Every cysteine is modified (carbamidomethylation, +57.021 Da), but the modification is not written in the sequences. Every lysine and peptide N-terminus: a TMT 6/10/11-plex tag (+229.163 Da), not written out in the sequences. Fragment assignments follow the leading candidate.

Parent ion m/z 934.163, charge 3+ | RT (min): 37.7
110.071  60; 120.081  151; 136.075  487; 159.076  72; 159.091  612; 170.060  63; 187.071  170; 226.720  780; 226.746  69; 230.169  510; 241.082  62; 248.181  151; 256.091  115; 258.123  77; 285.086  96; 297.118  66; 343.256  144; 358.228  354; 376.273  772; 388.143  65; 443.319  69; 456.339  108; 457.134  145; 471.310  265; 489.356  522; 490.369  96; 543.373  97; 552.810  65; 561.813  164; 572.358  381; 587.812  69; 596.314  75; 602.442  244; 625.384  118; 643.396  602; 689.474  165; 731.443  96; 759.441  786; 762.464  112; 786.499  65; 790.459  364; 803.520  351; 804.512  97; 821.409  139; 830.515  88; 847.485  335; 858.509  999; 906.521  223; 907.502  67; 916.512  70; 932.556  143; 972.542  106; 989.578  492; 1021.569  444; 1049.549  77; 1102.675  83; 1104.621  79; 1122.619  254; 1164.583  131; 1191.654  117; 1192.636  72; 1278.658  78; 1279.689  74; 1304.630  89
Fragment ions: 136.075 Imm-Y; 159.076 int(GE-CO); 187.071 int(GE); 230.169 intact tag; 343.256 b1; 376.273 y1; 388.143 int(GENS); 456.339 b2; 489.356 y2; 543.373 b3; 602.442 y3; 689.474 y4; 731.443 a5; 759.441 b5; 786.499 y5-NH3; 803.520 y5; 804.512 y5 M+1; 830.515 a6; 858.509 b6; 932.556 y6; 972.542 y7-NH3; 989.578 y7; 1021.569 b7; 1102.675 y8; 1104.621 b8-H2O; 1122.619 b8; 1191.654 b9-H2O; 1278.658 b10-H2O
Matches:
- IISSEVYTSSGEESLGENSLLK (confidence 99%)
Modifications: only the fixed ones
Elemental formula: C116[13C]8H204N26[15N]2O44
Monoisotopic mass: 2799.4795 Da
Intensity explained: 54%
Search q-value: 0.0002

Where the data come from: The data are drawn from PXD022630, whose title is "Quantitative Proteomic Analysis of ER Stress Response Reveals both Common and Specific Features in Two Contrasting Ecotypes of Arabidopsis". Origin (species): Arabidopsis thaliana. The sample: material: whole seedlings. Enzymatic digestion was performed using trypsin. Acquisition details: instrument Q Exactive, fragmentation HCD.